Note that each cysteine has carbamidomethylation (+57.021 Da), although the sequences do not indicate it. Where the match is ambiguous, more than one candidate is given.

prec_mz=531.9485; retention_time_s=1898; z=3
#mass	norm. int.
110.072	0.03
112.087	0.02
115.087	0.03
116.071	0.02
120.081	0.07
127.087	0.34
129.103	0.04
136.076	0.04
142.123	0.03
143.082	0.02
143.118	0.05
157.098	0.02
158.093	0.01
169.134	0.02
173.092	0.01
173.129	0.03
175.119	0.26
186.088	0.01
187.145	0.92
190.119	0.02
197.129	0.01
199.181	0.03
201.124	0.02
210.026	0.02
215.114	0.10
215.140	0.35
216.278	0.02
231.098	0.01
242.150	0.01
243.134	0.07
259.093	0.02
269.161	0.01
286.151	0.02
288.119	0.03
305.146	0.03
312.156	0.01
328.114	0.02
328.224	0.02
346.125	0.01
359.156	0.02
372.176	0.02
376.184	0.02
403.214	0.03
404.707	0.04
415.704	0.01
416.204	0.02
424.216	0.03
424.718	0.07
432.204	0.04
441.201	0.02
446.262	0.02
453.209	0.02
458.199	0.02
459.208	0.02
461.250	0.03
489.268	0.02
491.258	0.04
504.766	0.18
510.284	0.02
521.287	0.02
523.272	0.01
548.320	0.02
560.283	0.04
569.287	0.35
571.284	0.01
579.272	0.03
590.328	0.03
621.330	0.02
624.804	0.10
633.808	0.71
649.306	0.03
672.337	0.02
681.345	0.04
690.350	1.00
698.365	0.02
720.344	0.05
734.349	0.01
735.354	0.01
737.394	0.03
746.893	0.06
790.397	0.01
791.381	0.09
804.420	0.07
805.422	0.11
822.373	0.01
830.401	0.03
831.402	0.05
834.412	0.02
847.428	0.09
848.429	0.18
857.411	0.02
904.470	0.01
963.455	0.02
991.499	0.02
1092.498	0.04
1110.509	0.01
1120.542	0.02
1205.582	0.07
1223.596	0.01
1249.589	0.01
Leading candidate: TLIEESIAAGRYDR [near certain]
Modifications: none
Calculated mass: 1592.8158 Da
Backbone bonds with an ion: 9 of 13
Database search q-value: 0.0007
Protein: Glycine--tRNA ligase beta subunit (glyS, A0A0S4KTQ3)
Protein's organism: Candidatus Nitrospira
Precursor neutral mass: 1592.824 Da
Order taken from the database: A8-R11, Y12-D13
Marked peaks:
- imm. R-NH3, 112.087
- int(AA-CO), 115.087
- imm. Y, 136.076
- int(AA), 143.082
- y1-NH3, 158.093
- int(SI-CO), 173.129
- y1, 175.119
- a2, 187.145
- b2-H2O, 197.129
- int(SI), 201.124
- b2, 215.140
- int(EE-CO), 231.098
- int(IE), 243.134
- int(EE), 259.093
- int(EES-H2O), 328.114
- b3, 328.224
- int(EES), 346.125
- int(IEE), 372.176
- y7++, 404.707
- y3, 453.209
- int(IEES), 459.208
- y8++, 461.250
- y9++, 504.766
- y10-H2O++, 560.283
- y10++, 569.287
- y11-H2O++, 624.804
- y11++, 633.808
- y5-NH3, 649.306
- y12-H2O++, 681.345
- y12++, 690.350
- y6-NH3, 720.344
- y13++, 746.893
- y7-H2O, 790.397
- y7-NH3, 791.381
- y8-NH3, 904.470
- y9-NH3, 991.499
- y10-NH3, 1120.542
- y11-NH3, 1249.589

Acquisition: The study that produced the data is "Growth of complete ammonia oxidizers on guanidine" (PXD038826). Species of origin: Candidatus Nitrospira inopinata. Digestion protease: trypsin. Fragment spectra were generated by HCD and measured on Q Exactive HF.